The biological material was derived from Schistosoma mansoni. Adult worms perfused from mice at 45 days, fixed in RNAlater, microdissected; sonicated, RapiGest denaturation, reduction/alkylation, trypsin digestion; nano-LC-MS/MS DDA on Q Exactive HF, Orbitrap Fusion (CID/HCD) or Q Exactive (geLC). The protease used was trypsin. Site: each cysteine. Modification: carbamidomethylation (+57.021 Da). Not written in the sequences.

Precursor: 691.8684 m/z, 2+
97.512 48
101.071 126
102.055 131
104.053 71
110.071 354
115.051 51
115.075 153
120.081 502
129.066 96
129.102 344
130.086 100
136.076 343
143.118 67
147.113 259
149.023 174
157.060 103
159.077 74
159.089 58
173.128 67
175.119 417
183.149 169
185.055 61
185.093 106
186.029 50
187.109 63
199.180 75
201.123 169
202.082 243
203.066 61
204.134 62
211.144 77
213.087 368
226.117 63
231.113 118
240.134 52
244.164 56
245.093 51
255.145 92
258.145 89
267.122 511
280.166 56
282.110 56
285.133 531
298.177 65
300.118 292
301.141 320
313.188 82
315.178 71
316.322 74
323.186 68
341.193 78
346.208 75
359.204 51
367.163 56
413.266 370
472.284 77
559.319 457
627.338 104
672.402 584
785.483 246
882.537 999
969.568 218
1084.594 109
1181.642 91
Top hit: SNPDSPIISISPR
P(correct): 99%
Modifications: none
Calculated mass: 1381.7201 Da
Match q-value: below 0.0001
Order not fixed by the main ion series: S1-N2, S11-P12
Assignments: [(175.119, "y1"), (359.204, "y3"), (472.284, "y4"), (559.319, "y5"), (672.402, "y6"), (785.483, "y7"), (882.537, "y8"), (969.568, "y9"), (1084.594, "y10"), (1181.642, "y11"), (202.082, "b2"), (255.145, "y2-NH3"), (341.193, "y3-H2O"), (185.055, "b2-NH3"), (282.110, "b3-NH3"), (280.166, "SPI-H2O internal"), (298.177, "SPI internal"), (300.118, "PDS internal")]